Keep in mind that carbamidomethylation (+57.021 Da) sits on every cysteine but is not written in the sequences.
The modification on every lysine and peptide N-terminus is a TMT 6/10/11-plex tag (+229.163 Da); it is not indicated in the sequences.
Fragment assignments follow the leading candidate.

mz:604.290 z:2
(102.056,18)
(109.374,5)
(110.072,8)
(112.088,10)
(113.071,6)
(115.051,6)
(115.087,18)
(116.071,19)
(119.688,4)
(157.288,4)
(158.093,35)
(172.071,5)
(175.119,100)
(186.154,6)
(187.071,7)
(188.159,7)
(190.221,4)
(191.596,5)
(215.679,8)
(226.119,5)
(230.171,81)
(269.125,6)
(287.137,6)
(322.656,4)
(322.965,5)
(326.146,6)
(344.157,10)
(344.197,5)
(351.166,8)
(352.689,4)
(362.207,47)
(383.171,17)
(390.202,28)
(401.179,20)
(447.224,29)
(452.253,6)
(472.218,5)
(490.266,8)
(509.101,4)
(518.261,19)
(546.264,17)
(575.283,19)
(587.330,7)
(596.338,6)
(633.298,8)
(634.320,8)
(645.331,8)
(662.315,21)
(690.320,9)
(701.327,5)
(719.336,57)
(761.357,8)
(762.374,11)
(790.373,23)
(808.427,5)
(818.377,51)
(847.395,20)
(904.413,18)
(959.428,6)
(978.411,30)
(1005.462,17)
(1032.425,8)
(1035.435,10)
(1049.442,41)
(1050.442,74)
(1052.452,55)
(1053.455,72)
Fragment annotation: 175.119 (y1 +R); 546.264 (y6); 633.298 (y7 +S); 690.320 (y8 +G); 761.357 (y9 +A); 818.377 (y10 +G); 390.202 (b1 +C); 447.224 (b2 +G); 518.261 (b3 +A); 575.283 (b4 +G); 662.315 (b5 +S); 719.336 (b6 +G); 790.373 (b7 +A); 847.395 (b8 +G); 904.413 (b9 +G); 158.093 (y1-NH3); 287.137 (y2-NH3); 344.157 (y3-NH3); 401.179 (y4-NH3); 472.218 (y5-NH3); 701.327 (b6-H2O); 362.207 (a1); 490.266 (a3); 634.320 (a5); 762.374 (a7); 115.051 (internal GG); 187.071 (internal GE); 102.056 (immonium E); 112.088 (immonium R-NH3); 230.171 (intact tag)
Putative peptide: CGAGSGAGGER
Chance of being right: 99%
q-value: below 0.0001
Source protein: Alpha-1-syntrophin (Snta1, Q61234)
Residues: 17-27
Precursor neutral mass: 1206.565 Da

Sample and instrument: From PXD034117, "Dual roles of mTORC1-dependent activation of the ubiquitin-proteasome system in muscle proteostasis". This one is from Mus musculus. Experimental condition: material: skeletal muscle. The digest was prepared with trypsin. Analysis was carried out on Q Exactive HF.